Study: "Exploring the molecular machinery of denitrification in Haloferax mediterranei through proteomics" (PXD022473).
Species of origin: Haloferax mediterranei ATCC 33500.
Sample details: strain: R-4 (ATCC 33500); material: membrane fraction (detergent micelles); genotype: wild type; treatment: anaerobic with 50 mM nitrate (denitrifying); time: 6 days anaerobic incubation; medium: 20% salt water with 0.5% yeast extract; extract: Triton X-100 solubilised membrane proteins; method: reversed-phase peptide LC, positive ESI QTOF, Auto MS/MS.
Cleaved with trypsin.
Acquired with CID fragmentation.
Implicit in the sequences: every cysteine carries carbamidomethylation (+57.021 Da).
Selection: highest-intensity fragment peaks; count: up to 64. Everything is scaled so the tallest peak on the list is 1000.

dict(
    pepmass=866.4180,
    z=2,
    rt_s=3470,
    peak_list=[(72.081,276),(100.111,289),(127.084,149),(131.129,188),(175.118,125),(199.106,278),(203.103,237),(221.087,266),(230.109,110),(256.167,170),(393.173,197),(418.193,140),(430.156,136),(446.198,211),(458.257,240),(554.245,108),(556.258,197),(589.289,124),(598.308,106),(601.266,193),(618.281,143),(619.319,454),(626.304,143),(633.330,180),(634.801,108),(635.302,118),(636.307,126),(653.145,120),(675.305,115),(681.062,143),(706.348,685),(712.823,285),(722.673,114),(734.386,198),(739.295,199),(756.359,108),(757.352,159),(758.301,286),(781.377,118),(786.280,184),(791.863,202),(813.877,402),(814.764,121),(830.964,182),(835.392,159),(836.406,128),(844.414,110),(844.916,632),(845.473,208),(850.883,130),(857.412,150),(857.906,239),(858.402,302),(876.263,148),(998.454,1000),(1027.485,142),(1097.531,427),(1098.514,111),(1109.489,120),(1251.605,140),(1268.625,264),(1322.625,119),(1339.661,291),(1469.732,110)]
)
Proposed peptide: TAGYAK(carb)VYESPEFAR (good)
Mods: carbamylation on K6
Matched intensity: 43%
Neutral mass: 1730.821 Da
Assignments: 175.118 -> y1 | 619.319 -> y5 | 706.348 -> y6 | 835.392 -> y7 | 418.193 -> y7^2 | 998.454 -> y8 | 1097.531 -> y9 | 1268.625 -> y10 | 1339.661 -> y11 | 230.109 -> b3 | 393.173 -> b4 | 635.302 -> b6 | 734.386 -> b7 | 1251.605 -> y10-NH3 | 626.304 -> y10-NH3^2 | 1322.625 -> y11-NH3 | 446.198 -> b5-H2O | 618.281 -> b6-NH3 | 857.412 -> p-H2O^2 | 857.906 -> p-NH3^2 | 72.081 -> V immonium | 858.402 -> p-NH3^2 13C